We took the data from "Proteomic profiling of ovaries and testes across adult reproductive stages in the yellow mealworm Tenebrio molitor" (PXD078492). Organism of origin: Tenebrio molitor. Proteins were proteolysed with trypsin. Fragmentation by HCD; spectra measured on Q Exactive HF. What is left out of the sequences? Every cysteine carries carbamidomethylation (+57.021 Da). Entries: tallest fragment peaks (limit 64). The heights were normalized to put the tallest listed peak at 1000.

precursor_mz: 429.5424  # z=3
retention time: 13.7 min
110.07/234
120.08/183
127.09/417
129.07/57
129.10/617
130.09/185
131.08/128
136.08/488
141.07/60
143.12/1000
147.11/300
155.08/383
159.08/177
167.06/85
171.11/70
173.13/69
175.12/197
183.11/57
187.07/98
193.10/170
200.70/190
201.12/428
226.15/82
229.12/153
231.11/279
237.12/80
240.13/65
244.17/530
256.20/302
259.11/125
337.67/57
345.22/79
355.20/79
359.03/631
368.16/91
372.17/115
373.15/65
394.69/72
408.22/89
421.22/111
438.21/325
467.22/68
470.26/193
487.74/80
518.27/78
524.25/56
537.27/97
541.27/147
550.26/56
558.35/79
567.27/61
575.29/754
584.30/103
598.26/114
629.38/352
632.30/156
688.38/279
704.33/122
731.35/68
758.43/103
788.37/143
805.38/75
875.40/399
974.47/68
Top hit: GPSAVSGGHEGGFK
Probability: 0.99
PTMs: none | Backbone bonds with an ion: 9 of 13 | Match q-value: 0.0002 | From protein: Uncharacterized protein (GEV33_011196, A0A8J6HBY8) | Protein's organism: Tenebrio molitor | Neutral mass: 1285.605 Da
Peak identities: immonium H (110.07), immonium F (120.08), a2 (127.09), y1-18 (129.10), y1-17 (130.09), y1 (147.11), b2 (155.08), y6(2+) (337.67), y8(2+) (394.69), y4 (408.22), y9(2+) (438.21), y10(2+) (487.74), y5 (537.27), y7 (731.35), y8 (788.37), y9 (875.40), y10 (974.47)